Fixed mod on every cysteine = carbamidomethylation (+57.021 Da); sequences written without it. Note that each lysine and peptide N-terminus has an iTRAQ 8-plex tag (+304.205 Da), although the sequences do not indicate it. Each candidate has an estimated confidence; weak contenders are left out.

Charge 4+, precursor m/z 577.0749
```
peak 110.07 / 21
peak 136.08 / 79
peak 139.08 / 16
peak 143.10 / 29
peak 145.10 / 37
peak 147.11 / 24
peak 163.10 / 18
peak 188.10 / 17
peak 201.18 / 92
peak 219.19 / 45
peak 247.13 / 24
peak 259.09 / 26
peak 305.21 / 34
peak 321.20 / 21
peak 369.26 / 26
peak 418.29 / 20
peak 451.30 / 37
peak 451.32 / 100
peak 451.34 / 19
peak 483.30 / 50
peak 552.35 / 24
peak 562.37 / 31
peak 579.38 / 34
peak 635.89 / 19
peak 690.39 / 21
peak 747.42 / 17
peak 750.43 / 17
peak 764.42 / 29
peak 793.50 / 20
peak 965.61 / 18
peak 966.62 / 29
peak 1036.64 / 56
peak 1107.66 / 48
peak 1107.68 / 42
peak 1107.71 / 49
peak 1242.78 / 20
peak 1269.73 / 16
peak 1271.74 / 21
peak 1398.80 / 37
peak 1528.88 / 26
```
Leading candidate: KLDAAYQEAQQK [99%]
PTMs: only the fixed ones
Explained intensity: 45%
Measured neutral mass: 2304.270 Da
Residues the ladder does not order: L2-D3, A9-Q10
Peak annotations:
  136.08 imm(Y)
  305.21 intact tag
  369.26 b1²⁺
  451.32 y1
  483.30 b3²⁺
  562.37 y2-NH3
  579.38 y2
  635.89 b6²⁺
  690.39 y3-NH3
  764.42 b8²⁺
  965.61 b3
  1036.64 b4
  1107.71 b5
  1398.80 b7

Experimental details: Sample species: Arachis hypogaea. Sample details: run type: fraction series; material: shell; extract: high-pH reversed-phase peptide fraction; itraq channels: mixed treatment conditions. The protease here was trypsin. Instrument for these spectra: TripleTOF 5600.